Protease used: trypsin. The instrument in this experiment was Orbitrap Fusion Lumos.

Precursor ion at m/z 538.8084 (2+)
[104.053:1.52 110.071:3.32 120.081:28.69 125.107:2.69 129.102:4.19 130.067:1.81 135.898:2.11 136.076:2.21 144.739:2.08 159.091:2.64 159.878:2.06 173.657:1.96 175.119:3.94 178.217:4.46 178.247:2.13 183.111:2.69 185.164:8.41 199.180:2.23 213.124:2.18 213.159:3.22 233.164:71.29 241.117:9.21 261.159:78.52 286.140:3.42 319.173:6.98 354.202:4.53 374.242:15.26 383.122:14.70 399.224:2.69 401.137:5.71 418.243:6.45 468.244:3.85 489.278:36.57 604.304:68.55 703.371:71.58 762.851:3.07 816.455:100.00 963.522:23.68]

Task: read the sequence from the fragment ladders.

The precursor ion (m/z 538.8084, charge 2+) has a neutral mass of 1075.602 Da.

y fragments, read from the C-terminus, starting with one water and one proton (19.018):
y1 175.119: +156.101 = R
y3 319.173: +144.054 = a gap that may be G + S (this step gives no order)
y4 418.243: +99.070 = V
y5 489.278: +71.035 = A
y6 604.304: +115.026 = D
y7 703.371: +99.067 = V
y8 816.455: +113.084 = L/I
y9 963.522: +147.067 = F
MH+ - last y ion: 113.09 = L/I

b ladder, read from the N-terminal end, beginning with a proton (1.007):
b2 261.159: +260.152 = a gap that may be F + L/I (this step gives no order)
b3 374.242: +113.083 = L/I

So far the sequence reads LFLVDAV[144.054 Da]R, with masses in place of the unread parts. L is written for L/I.

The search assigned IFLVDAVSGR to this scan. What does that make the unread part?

SG weighs 144.053, for the gap of 144.054.
Peptide mass: 1075.603 Da (calculated).

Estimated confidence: 0.99
Fragment annotation: 175.12 = y1, 319.17 = y3, 418.24 = y4, 489.28 = y5, 604.30 = y6, 703.37 = y7, 816.46 = y8, 963.52 = y9, 261.16 = b2, 374.24 = b3, 233.16 = a2, 185.16 = internal-LV-CO, 213.16 = internal-LV, 286.14 = internal-VDA, 399.22 = internal-LVDA, 120.08 = imm(F)